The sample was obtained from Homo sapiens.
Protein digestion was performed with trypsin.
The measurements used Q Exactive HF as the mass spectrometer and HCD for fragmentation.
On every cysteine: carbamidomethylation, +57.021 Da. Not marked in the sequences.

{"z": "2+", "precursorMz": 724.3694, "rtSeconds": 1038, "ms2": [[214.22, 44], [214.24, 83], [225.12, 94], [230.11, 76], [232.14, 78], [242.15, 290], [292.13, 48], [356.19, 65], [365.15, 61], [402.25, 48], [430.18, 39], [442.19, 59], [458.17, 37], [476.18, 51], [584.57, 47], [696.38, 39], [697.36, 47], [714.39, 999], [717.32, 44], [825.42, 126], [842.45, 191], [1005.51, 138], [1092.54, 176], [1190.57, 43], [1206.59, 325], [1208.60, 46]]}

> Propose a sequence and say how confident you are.
LQNSYQPTNK(ac)GR, probability 99%

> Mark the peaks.
225.12,b2-NH3
232.14,y2
242.15,b2
292.13,internal YQ
356.19,b3
365.15,internal NSY
402.25,y3
696.38,y6-H2O
697.36,y6-NH3
714.39,y6
717.32,b6-NH3
825.42,y7-NH3
842.45,y7
1005.51,y8
1092.54,y9
1206.59,y10